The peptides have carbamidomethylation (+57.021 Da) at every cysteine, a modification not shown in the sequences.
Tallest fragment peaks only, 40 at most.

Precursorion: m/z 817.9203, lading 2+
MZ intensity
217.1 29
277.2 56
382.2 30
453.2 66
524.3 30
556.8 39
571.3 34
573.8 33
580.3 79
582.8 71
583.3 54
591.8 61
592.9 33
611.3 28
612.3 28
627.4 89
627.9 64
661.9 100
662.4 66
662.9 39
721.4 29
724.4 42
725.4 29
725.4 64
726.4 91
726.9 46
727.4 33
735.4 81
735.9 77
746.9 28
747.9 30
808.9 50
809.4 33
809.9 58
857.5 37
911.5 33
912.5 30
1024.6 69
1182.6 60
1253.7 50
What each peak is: y3 +SEF 382.2 | y4 +A 453.2 | y5 +A 524.3 | y6 +S 611.3 | y7 +I 724.4 | y15++ 746.9 | b7 612.3 | b8 +L 725.4 | b10 +GE 911.5 | b11 +I 1024.6 | b13 +SA 1182.6 | b13++ 591.8 | b14 +A 1253.7 | b14++ 627.4 | b16++ +SE 735.4 | parent-H2O++ 808.9
Best candidate: AALNGKGLGEISAASEF [0.99]
Modified residues: none
Molecular formula: C71H115N19O25
Error: -3.1 ppm
Backbone bonds with an ion: 9 of 16
Source protein: Neural cell adhesion molecule 1 (NCAM1, P13591)
Protein positions: 587-603
Residues whose order the peaks leave open: L3-G7, G9-E10, S15-E16

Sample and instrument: The sample analysed here came from Homo sapiens. Conditions of this sample: material: neural retina; clinical group: healthy (no visual impairment). Proteins were subjected to digestion with chymotrypsin. The peptides were measured on timsTOF Pro 2. MS2 resolution: low (0.5 m/z tolerance).